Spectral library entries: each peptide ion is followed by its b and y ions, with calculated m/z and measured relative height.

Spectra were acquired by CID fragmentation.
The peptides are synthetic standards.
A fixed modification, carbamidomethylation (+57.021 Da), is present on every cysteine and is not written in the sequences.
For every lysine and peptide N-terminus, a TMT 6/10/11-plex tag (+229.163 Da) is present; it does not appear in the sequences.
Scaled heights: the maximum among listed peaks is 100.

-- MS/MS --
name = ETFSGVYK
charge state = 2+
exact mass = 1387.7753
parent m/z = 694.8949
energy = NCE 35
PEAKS
539.34:100 [y2]; 1030.58:87 [y7]; 376.28:73 [y1]; 782.46:73 [y5]; 850.45:61 [b6]; 929.53:56 [y6]
359.21:51 [b1]; 607.33:51 [b3]; 1013.51:41 [b7]; 460.26:39 [b2]; 751.38:32 [b5]; 638.41:17 [y3]
515.79:3 [y7++]

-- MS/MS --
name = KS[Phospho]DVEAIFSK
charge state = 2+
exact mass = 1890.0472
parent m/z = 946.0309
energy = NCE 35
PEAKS
758.40:100 [b9++]; 1022.61:52 [y7]; 869.45:28 [b3]; 794.50:26 [y5]; 610.38:25 [y3]; 376.28:22 [y1]
587.43:20 [b1]; 923.54:19 [y6]; 1137.64:17 [y8]; 463.31:11 [y2]; 723.46:11 [y4]; 1097.56:10 [b5]
1281.69:9 [b7]; 714.88:6 [b8++]; 968.52:6 [b4]; 584.80:5 [b6++]; 1304.63:5 [y9]; 1428.75:5 [b8]
754.43:3 [b2]; 1168.60:3 [b6]; 641.35:2 [b7++]; 652.82:2 [y9++]; 1515.79:2 [b9]; 569.32:1 [y8++]

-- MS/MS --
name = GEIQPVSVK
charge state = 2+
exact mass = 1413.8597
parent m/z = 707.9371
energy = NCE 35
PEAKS
758.50:100 [y5]; 657.38:90 [b4]; 416.23:41 [b2]; 529.32:35 [b3]; 562.38:33 [y3]; 376.28:31 [y1]
853.50:17 [b6]; 999.64:16 [y7]; 886.56:14 [y6]; 475.34:13 [y2]; 940.53:10 [b7]; 1039.60:8 [b8]
661.44:6 [y4]; 287.19:5 [b1]; 754.43:5 [b5]; 1128.68:2 [y8]; 331.23:1 [y4++]; 379.75:1 [y5++]

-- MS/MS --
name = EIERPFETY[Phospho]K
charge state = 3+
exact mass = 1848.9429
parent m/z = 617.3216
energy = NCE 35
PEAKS
565.81:100 [b7++]; 501.28:69 [b6++]; 720.35:61 [y3]; 379.22:56 [b4++]; 601.34:37 [b3]; 376.28:35 [y1]
746.38:34 [y9++]; 849.40:24 [y4]; 1093.52:21 [y6]; 359.21:15 [b1]; 547.26:13 [y6++]; 472.30:12 [b2]
737.84:11 [b9++]; 757.44:11 [b4]; 360.68:8 [y3++]; 427.75:7 [b5++]; 996.46:6 [y5]; 498.74:4 [y5++]
625.31:4 [y7++]; 689.83:3 [y8++]; 619.31:2 [y2]; 1001.56:2 [b6]; 188.64:1 [y1++]; 310.16:1 [y2++]
425.20:1 [y4++]; 616.33:1 [b8++]; 854.49:1 [b5]; 1130.60:1 [b7]

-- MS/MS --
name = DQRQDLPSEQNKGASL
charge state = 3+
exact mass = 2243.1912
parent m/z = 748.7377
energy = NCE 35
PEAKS
436.72:100 [b5++]; 950.51:51 [y15++]; 345.20:35 [b1]; 1372.76:25 [y11]; 649.83:21 [b9++]; 704.45:20 [y5]
493.27:15 [b6++]; 1259.68:14 [y10]; 946.55:12 [y7]; 872.44:11 [b5]; 713.86:8 [b10++]; 818.49:8 [y6]
985.53:7 [b6]; 630.34:5 [y10++]; 585.31:4 [b8++]; 770.88:4 [b11++]; 1162.63:4 [y9]; 315.18:3 [b3++]
379.21:3 [b4++]; 473.26:3 [b2]; 541.79:3 [b7++]; 886.48:3 [y14++]; 949.51:3 [b12++]; 1013.54:3 [b14++]
1075.59:3 [y8]; 686.89:2 [y11++]; 978.02:2 [b13++]; 629.36:1 [b3]; 1298.65:1 [b9]

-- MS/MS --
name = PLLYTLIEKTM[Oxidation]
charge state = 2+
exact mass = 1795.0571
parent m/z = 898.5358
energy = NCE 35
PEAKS
866.49:100 [y5]; 816.01:14 [b10++]; 765.49:11 [b9++]; 553.39:6 [b3]; 716.45:5 [b4]; 1243.68:5 [y8]
440.31:3 [b2]; 735.43:3 [y10++]; 930.59:3 [b6]; 1080.62:3 [y7]; 1172.71:3 [b8]; 624.36:2 [y3]
753.40:2 [y4]; 817.50:2 [b5]; 979.57:2 [y6]; 1043.67:2 [b7]; 1356.76:2 [y9]

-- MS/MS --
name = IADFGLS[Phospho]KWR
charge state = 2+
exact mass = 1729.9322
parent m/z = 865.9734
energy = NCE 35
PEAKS
529.32:100 [b3]; 1202.63:50 [y7]; 718.46:26 [y3]; 846.49:15 [b6]; 343.25:10 [b1]; 414.29:10 [b2]
733.41:8 [b5]; 778.92:8 [b9++]; 676.39:6 [b4]; 885.45:5 [y4]; 1388.69:5 [y9]; 361.20:4 [y2]
528.28:4 [y6++]; 1055.56:4 [y6]; 1317.66:4 [y8]; 1556.83:4 [b9]; 601.82:3 [y7++]; 659.33:3 [y8++]
685.88:2 [b8++]; 694.85:2 [y9++]; 998.54:2 [y5]

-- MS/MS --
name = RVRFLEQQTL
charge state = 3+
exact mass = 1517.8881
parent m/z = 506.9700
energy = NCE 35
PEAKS
643.88:100 [b8++]; 694.40:83 [b9++]; 579.85:62 [b7++]; 515.82:40 [b6++]; 489.27:27 [y4]; 233.15:17 [y2]
451.30:8 [b5++]; 321.22:4 [b3++]; 394.76:4 [b4++]; 485.34:4 [b2]; 386.27:2 [b1]

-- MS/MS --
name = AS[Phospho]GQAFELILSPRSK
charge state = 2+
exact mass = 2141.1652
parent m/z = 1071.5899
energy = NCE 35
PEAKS
376.28:100 [y1]; 716.46:96 [y4]; 1029.66:92 [y7]; 1000.43:80 [b7]; 803.49:78 [y5]; 916.58:62 [y6]
883.96:59 [b14++]; 1142.75:42 [y8]; 463.31:41 [y2]; 1674.97:36 [y13]; 837.99:34 [y13++]; 1339.69:33 [b10]
1418.86:30 [y10]; 921.49:29 [y14++]; 1766.90:29 [b14]; 1226.60:28 [b9]; 871.39:27 [b6]; 1113.52:22 [b8]
653.29:21 [b4]; 1489.89:21 [y11]; 1271.79:19 [y9]; 724.32:18 [b5]; 809.48:15 [y12++]; 840.44:12 [b13++]
709.93:11 [y10++]; 745.45:9 [y11++]; 468.21:8 [b2]; 1679.87:7 [b13]; 1617.95:6 [y12]; 1841.97:6 [y14]
571.88:4 [y8++]; 619.41:4 [y3]; 525.23:2 [b3]; 1426.72:2 [b11]

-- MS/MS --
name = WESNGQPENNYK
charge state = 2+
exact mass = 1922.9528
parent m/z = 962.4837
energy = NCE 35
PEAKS
931.45:100 [b6]; 993.52:87 [y6]; 653.38:26 [y3]; 545.29:20 [b2]; 767.42:20 [y4]; 1379.68:18 [y10]
376.28:16 [y1]; 1157.54:16 [b8]; 746.37:15 [b4]; 1178.60:14 [y8]; 803.39:12 [b5]; 416.25:11 [b1]
539.34:11 [y2]; 1508.72:8 [y11]; 1548.69:8 [b11]; 1385.63:7 [b10]; 632.32:6 [b3]; 1271.59:6 [b9]
1292.64:6 [y9]; 896.47:4 [y5]; 1121.58:4 [y7]; 1028.50:1 [b7]

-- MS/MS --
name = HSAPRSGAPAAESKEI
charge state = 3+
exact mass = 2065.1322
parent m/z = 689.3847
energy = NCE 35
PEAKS
850.46:100 [y15++]; 705.43:39 [y4]; 681.36:23 [b12++]; 976.55:22 [y7]; 1073.60:22 [y8]; 616.84:21 [b11++]
771.43:21 [y13++]; 525.30:20 [b3]; 367.23:17 [b1]; 497.28:17 [b8++]; 806.95:17 [y14++]; 834.48:17 [y5]
488.78:16 [y7++]; 905.51:16 [y6]; 581.32:15 [b10++]; 618.40:15 [y3]; 454.26:12 [b2]; 537.31:11 [y8++]
545.80:10 [b9++]; 389.73:9 [b5++]; 453.26:9 [y6++]; 644.85:6 [y11++]; 778.45:6 [b5]; 865.48:6 [b6]
993.54:6 [b8]; 572.82:5 [y9++]; 1288.69:5 [y11]; 461.76:4 [b7++]; 433.25:2 [b6++]; 622.35:2 [b4]
722.90:2 [y12++]; 922.51:2 [b7]; 1201.66:2 [y10]; 601.33:1 [y10++]; 724.88:1 [b13++]; 903.50:1 [b14++]
1361.71:1 [b12]

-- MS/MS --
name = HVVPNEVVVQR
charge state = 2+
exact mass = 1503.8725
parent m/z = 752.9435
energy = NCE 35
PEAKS
940.52:100 [y8]; 565.37:69 [b3]; 1039.59:62 [y9]; 466.30:56 [b2]; 1138.66:48 [y10]; 367.23:39 [b1]
600.38:15 [y5]; 905.50:10 [b6]; 453.26:8 [b6++]; 502.79:8 [b7++]; 1330.77:8 [b10]; 1103.64:7 [b8]
1004.57:6 [b7]; 1202.71:6 [b9]; 552.32:5 [b8++]; 501.31:4 [y4]; 729.43:4 [y6]; 402.25:3 [y3]
601.86:3 [b9++]; 665.89:2 [b10++]; 776.46:2 [b5]; 843.47:2 [y7]; 303.18:1 [y2]; 422.24:1 [y7++]